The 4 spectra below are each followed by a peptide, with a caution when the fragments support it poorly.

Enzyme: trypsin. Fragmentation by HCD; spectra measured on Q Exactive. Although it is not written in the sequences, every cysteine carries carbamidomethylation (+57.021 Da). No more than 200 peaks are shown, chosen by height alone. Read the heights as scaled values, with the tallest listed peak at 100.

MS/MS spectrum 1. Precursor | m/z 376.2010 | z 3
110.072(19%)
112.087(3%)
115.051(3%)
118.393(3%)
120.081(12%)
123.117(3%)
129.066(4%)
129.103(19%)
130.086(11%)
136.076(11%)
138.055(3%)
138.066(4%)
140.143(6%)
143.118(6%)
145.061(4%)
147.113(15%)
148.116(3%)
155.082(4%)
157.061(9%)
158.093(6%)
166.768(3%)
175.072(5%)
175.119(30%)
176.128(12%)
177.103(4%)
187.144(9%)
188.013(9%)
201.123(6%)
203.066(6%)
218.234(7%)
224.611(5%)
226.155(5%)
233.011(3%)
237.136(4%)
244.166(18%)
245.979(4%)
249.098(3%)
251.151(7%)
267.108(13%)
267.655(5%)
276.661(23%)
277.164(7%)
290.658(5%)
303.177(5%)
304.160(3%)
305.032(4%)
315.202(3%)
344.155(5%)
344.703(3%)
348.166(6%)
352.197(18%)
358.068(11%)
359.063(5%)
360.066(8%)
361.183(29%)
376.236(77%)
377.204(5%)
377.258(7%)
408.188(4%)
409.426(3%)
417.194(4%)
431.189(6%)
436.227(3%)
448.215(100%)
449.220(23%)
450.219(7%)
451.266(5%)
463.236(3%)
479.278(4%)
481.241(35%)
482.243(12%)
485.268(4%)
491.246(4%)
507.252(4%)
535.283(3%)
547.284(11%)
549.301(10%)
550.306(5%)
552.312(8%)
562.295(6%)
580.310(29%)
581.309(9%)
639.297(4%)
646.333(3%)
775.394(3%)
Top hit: TLHEVVSGER
Est. probability: 99%
Formula: C47H79N15O17; Matched intensity: 48%; Measured neutral mass: 1125.581 Da; Residues the ladder does not order: T1-H3
Peak assignments:
H immonium: 110.072
R-NH3 immonium: 112.087
internal SG: 145.061
y1-NH3: 158.093
y1: 175.119
a2: 187.144
y4 2+: 224.611
internal HE-H2O: 249.098
internal LH: 251.151
internal HE: 267.108
b5 2+: 290.658
y2: 304.160
y3-NH3: 344.155
b3: 352.197
y3: 361.183
y4-NH3: 431.189
y4: 448.215
y4 isotope: 449.220
y4 2nd isotope: 450.219
b4: 481.241
b4 isotope: 482.243
y5: 547.284
a5: 552.312
b5-H2O: 562.295
b5: 580.310
b5 isotope: 581.309
y7: 775.394

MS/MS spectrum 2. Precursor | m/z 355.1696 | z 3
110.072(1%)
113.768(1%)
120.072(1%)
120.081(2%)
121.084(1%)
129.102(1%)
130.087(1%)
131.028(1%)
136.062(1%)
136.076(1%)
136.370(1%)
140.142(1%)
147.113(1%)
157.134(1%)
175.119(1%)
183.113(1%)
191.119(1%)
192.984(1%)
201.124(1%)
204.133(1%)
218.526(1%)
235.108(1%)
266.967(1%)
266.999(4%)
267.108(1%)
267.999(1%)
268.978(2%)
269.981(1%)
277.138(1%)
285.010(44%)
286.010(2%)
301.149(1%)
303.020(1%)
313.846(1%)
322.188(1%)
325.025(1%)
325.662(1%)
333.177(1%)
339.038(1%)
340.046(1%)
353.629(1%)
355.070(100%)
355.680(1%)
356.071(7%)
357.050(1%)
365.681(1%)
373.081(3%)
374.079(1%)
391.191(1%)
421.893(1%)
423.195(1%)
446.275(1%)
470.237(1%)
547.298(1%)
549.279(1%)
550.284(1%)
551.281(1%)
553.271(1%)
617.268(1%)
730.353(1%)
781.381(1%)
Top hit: AFDLM(+15.99)HEGK
Est. probability: 60%
Measured neutral mass: 1062.487 Da
Peak assignments:
H immonium: 110.072
F immonium: 120.081
F immonium isotope: 121.084
y1-H2O: 129.102
y1-NH3: 130.087
y1: 147.113
a2: 191.119
y2: 204.133
y3: 333.177
y6 2+: 365.681
y7 2+: 423.195
y4: 470.237
y5-CH4SO: 553.271
y5: 617.268
y6: 730.353
y7-CH4SO: 781.381

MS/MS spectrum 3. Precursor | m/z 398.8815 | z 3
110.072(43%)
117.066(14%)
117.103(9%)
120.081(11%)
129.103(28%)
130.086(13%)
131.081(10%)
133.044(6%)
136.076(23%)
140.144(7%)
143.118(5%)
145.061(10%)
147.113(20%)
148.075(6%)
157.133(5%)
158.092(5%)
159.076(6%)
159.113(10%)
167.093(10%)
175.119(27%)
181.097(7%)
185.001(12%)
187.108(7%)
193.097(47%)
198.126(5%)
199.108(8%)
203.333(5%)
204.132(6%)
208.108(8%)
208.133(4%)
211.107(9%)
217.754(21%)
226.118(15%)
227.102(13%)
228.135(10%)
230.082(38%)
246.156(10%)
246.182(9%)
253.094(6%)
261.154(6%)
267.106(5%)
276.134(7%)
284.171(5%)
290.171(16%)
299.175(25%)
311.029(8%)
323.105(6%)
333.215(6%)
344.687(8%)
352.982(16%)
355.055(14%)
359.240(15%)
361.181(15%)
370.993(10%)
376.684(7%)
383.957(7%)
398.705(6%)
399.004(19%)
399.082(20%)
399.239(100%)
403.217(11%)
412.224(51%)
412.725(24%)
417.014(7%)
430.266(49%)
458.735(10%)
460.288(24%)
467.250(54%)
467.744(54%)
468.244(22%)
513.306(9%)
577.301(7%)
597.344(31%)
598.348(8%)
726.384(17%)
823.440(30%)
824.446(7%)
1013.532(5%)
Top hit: GSVQPEHTLAR
Est. probability: 99%
Formula: C50H83N17O17; Matched intensity: 45%; Measured neutral mass: 1193.623 Da; Residues the ladder does not order: G1-S2, V3-Q4
Peak assignments:
H immonium: 110.072
a2: 117.066
b2: 145.061
y1-NH3: 158.092
internal SV-CO: 159.113
y1: 175.119
internal SV: 187.108
internal PE-CO: 199.108
b3-H2O: 226.118
internal PE: 227.102
internal VQ: 228.135
y2: 246.156
internal EH: 267.106
y5-H2O 2+: 290.171
y5 2+: 299.175
y3: 359.240
y7-H2O 2+: 403.217
y7 2+: 412.224
y7 2+ isotope: 412.725
y4: 460.288
y8-H2O 2+: 467.250
y8-NH3 2+: 467.744
y8-NH3 2+ isotope: 468.244
y5: 597.344
y5 isotope: 598.348
y6: 726.384
y7: 823.440
y7 isotope: 824.446

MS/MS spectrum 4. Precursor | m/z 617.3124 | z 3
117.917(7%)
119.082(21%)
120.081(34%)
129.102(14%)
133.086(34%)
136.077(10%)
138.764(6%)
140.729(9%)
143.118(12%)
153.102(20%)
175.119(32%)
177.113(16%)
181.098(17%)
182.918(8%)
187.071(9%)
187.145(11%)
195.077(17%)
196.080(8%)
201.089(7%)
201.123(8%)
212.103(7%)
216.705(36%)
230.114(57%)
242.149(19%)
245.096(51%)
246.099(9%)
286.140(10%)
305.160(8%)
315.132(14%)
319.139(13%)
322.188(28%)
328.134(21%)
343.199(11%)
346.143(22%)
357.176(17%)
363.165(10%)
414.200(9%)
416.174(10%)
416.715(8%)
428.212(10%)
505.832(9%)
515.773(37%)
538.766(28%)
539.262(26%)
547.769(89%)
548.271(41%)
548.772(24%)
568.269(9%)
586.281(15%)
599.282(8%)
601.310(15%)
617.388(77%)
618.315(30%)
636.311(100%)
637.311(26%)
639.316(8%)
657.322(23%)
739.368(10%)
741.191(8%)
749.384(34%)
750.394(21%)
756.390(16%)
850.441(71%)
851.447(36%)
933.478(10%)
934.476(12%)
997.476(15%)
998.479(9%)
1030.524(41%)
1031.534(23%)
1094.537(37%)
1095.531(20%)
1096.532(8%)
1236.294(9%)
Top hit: TQLQDAVPM(+15.99)TLGQEFR
Est. probability: 99%
Formula: C79H128N22O27S; Matched intensity: 60%; Measured neutral mass: 1848.915 Da; Residues the ladder does not order: T1-Q2, Q4-D5, T10-L11, G12-E14
Peak assignments:
F immonium: 120.081
y1: 175.119
internal DA: 187.071
b2-H2O: 212.103
b2: 230.114
internal QL: 242.149
internal PM(+15.99): 245.096
internal PM(+15.99) isotope: 246.099
internal DAV: 286.140
y2-NH3: 305.160
internal QDA: 315.132
y2: 322.188
internal PM(+15.99)T-H2O: 328.134
b3: 343.199
internal PM(+15.99)T: 346.143
internal LQD: 357.176
internal QDAV: 414.200
internal LQDA: 428.212
y9-CH4SO 2+: 515.773
y9-H2O 2+: 538.766
y9 2+: 547.769
y9 2+ isotope: 548.271
y9 2+ 2nd isotope: 548.772
b5-H2O: 568.269
b5: 586.281
y5: 636.311
y5 isotope: 637.311
b6-H2O: 639.316
b6: 657.322
b7-NH3: 739.368
b7: 756.390
y7: 850.441
y7 isotope: 851.447
y8-CH4SO: 933.478
y8: 997.476
y8 isotope: 998.479
y9: 1094.537